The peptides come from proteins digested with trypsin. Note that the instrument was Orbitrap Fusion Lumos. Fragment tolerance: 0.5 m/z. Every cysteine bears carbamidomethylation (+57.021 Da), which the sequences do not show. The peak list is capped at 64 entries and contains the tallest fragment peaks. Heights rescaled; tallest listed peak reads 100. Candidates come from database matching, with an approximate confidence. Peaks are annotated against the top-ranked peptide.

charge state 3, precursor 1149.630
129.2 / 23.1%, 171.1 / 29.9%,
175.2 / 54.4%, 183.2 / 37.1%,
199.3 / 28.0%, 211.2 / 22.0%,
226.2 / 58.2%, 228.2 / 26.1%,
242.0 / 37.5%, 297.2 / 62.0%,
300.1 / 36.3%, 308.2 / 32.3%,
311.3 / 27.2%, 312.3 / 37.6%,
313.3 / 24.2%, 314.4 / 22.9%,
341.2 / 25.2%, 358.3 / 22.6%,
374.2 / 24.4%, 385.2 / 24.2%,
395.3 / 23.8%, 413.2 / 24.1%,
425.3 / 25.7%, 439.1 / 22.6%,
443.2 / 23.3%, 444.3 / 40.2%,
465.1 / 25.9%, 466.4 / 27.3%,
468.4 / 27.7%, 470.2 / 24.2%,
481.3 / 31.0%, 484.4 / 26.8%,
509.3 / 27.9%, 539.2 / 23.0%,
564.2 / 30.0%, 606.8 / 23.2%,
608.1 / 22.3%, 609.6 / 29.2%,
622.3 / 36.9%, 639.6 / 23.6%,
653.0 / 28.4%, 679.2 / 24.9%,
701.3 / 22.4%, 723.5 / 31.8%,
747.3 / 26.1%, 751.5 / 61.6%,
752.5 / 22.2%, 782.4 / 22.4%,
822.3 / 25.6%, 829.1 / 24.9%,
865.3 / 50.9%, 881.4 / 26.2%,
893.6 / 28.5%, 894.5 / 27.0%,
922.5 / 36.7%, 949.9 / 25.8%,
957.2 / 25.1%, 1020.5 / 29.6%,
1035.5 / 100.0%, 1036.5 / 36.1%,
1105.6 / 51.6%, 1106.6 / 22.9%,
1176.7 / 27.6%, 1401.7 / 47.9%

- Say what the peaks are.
  175.2  y1
439.1  y3
782.4  y6
1105.6  y9
1176.7  y10
653.0  y11++
1401.7  y12
701.3  y12++
865.3  b8
922.5  b9
1035.5  b10
829.1  b16++
893.6  b17++
949.9  b18++
242.0  b3-H2O
341.2  b4-H2O or y5++
1036.5  b10 M+1
1106.6  y9 M+1

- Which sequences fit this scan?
  GTTVIHQQGLPPLSNLELFPQAPLLTLETYR
Conf.: almost certain, 99%
Could also be: none in contention